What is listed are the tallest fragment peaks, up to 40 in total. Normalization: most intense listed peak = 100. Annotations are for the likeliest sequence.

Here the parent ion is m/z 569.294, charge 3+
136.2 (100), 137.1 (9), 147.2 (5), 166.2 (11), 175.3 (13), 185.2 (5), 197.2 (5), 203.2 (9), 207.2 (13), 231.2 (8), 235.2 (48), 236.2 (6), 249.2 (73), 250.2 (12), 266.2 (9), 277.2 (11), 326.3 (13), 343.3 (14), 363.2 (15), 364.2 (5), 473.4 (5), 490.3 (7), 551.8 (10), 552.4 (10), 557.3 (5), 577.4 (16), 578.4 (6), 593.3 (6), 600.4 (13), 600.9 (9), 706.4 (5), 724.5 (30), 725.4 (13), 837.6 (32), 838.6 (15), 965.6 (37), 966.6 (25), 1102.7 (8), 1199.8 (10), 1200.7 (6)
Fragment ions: y1 +R = 175.3, y3 +PA = 343.3, y4 +F = 490.3, y5 +S = 577.4, y6 +F = 724.5, y7 +I = 837.6, y8 +Q = 965.6, y9 +H = 1102.7, y9++ = 551.8, y10 +P = 1199.8, b2 +YI = 277.2, y3-NH3 = 326.3, y4-NH3 = 473.4, a2 = 249.2, imm Y = 136.2, y5 M+1 = 578.4, y6 M+1 = 725.4, y7 M+1 = 838.6, y8 M+1 = 966.6, y10 M+1 = 1200.7
Proposed peptide: YITEPHQIFSFPAR
Confidence in the match: 99%
PTMs: none
Formula: C81H116N20O21
Intensity explained: 68%
Cleavages seen: 10 of 13
Protein's organism: Apis mellifera
Precursor neutral mass: 1704.860 Da
Peptide ends: one end was not made by the enzyme
Residues whose order the peaks leave open: Y1-I2, T3-E4, P12-A13

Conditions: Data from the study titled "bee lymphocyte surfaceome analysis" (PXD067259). Source species: Apis mellifera. The study maps the cell surface proteome (surfaceome) of honey bee hemocytes to catalogue proteins that mediate immune cell interactions. Hemocytes were shaved with trypsin to release surface peptides, which were analysed by shotgun proteomics alongside transcriptomics. Experimental condition: material: hemocytes; extract: cell-surface tryptic shaving peptides. enzyme=trypsin. The fragmentation method was HCD, and the measurements were made on Orbitrap Exploris 240. Fragments were measured at unit resolution, so match them within 0.5 m/z.